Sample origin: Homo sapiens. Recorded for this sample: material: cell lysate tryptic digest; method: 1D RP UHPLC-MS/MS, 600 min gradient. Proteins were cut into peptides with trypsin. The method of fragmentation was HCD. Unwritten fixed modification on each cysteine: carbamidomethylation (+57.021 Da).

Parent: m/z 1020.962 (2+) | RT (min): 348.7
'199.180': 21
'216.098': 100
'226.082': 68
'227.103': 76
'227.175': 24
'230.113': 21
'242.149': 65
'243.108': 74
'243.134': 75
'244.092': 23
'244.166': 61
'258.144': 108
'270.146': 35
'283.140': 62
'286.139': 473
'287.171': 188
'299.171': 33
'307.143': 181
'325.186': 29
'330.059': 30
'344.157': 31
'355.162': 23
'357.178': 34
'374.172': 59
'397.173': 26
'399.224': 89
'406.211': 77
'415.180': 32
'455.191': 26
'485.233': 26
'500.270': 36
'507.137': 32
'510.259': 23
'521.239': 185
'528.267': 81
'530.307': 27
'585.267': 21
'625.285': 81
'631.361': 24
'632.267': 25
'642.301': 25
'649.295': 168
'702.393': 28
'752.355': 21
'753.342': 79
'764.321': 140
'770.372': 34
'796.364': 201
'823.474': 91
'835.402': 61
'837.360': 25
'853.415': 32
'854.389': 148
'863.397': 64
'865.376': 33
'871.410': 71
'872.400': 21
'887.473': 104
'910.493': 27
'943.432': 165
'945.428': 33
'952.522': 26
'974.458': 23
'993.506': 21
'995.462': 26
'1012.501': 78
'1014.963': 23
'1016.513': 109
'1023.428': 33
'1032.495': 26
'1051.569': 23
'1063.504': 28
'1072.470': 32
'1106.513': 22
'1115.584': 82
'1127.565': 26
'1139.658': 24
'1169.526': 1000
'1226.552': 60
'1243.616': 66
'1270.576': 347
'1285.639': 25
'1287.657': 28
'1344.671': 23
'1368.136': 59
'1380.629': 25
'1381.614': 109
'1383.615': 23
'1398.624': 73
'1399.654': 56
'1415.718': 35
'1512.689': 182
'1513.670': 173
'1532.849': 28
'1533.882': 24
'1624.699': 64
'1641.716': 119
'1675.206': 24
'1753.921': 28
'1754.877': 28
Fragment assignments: 199.180 -> internal LL-CO | 216.098 -> internal EN-CO | 226.082 -> internal EN-H2O | 227.103 -> internal PE | 227.175 -> internal LL | 230.113 -> internal QT | 243.108 -> internal NQ | 243.134 -> internal LE | 244.092 -> internal EN | 258.144 -> a3 | 286.139 -> b3 | 307.143 -> y2 | 344.157 -> internal NQT | 357.178 -> internal LEN | 374.172 -> internal PEF | 399.224 -> b4 | 406.211 -> y3 | 485.233 -> internal LENQ | 500.270 -> a5 | 510.259 -> b5-H2O | 521.239 -> y4 | 528.267 -> b5 | 585.267 -> y9²⁺ | 625.285 -> b6-NH3 | 632.267 -> y5-NH3 | 642.301 -> b6 | 649.295 -> y5 | 752.355 -> b7-H2O | 753.342 -> b7-NH3 | 764.321 -> internal PEFFQD | 770.372 -> b7 | 796.364 -> y6 | 854.389 -> b8-NH3 | 871.410 -> b8 | 943.432 -> y7 | 1072.470 -> y8 | 1169.526 -> y9 | 1226.552 -> b11-H2O | 1270.576 -> y10 | 1380.629 -> y11-H2O | 1381.614 -> y11-NH3 | 1398.624 -> y11 | 1512.689 -> y12 | 1624.699 -> y13-NH3 | 1641.716 -> y13
Proposed sequence: DGLLENQTPEFFQDVCK picked at isotope +1 (confidence 90%)
Molecular formula: C89H134N22O31S
Calculated monoisotopic mass: 2038.9306 Da
Matched intensity: 68%
Cleavages seen: 13 of 16
Order not shown by the fragments: D1-L3, C16-K17